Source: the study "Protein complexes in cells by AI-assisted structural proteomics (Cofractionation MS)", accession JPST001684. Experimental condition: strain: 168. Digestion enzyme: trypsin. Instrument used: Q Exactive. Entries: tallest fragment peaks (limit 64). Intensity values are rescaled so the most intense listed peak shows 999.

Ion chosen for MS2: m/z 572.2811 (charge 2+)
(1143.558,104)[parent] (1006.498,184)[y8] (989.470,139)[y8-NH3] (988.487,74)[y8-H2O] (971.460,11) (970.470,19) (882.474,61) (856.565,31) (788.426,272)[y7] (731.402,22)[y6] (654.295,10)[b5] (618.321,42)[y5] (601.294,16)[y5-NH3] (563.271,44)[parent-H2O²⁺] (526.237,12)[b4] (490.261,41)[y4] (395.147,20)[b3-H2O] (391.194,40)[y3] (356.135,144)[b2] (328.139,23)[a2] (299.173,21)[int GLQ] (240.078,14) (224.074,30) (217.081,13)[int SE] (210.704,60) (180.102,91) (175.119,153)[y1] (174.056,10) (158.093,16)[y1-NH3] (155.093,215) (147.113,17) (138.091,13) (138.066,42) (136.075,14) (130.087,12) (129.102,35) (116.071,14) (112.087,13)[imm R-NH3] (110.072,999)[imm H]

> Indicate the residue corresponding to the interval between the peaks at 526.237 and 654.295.
It works out to 128.058, which fits glutamine (Q) (residue mass 128.059).

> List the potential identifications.
HW[+31.9898]GLQVSER (strong, 90%)

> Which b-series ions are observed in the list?
b2, b4 and b5.

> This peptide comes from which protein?
Branched-chain-amino-acid aminotransferase 2 (ilvK, P39576), residues 271 to 279.

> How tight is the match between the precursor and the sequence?
Error in ppm: +0.7 (calculated m/z 572.2807).